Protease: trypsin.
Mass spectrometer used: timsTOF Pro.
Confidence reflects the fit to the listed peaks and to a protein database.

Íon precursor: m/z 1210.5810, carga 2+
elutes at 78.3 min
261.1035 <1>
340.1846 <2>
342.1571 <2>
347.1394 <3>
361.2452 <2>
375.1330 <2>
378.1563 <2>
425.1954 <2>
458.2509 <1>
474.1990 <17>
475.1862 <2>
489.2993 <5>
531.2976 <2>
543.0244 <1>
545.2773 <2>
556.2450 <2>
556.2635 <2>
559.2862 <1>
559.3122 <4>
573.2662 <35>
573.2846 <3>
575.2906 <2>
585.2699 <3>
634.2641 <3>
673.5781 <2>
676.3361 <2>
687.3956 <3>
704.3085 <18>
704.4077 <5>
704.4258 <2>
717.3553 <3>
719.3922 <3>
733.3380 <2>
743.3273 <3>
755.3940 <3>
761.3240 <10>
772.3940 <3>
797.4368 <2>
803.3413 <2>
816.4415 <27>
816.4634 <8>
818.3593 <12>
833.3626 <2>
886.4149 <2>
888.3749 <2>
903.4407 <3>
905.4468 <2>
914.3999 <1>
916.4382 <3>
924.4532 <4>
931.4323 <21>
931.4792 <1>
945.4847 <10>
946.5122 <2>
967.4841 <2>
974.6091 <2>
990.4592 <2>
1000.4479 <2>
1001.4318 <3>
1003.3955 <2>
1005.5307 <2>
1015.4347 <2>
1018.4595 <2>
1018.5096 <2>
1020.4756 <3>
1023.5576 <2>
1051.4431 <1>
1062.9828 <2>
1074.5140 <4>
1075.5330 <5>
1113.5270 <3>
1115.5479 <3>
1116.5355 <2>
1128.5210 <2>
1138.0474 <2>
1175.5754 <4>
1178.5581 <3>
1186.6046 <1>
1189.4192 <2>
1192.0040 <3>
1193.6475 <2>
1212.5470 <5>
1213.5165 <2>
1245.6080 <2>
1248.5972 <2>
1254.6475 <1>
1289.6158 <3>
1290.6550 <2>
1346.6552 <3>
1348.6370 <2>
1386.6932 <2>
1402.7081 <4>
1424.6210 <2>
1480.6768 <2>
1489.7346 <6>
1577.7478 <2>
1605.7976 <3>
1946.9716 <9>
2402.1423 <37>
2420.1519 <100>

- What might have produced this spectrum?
  DMQVVMGGLSLNTEEPTEQTIK
Confidence in the match: 0.99

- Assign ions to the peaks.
  2420.1519,p
573.2662,b5
816.4415,y7
931.4323,b9
704.3085,b6
474.1990,b4
818.3593,b8
945.4847,y8
761.3240,b7
1946.9716,y18
1489.7346,y13
489.2993,y4
1402.7081,y12
1074.5140,y9
924.4532,y17^2
1175.5754,y10
1001.4318,b10-17
1113.5270,b11-18
1289.6158,y11
347.1394,a3
743.3273,b7-18
903.4407,a9
1346.6552,b13
719.3922,y6
1018.4595,b10
556.2450,b5-17
1000.4479,b10-18
361.2452,y3
733.3380,a7
375.1330,b3
545.2773,a5
1245.6080,b12
914.3999,b9-17

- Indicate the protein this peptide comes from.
  trypsin (habp2, A0A8D0D7H9, Sander lucioperca), residues 439 to 460.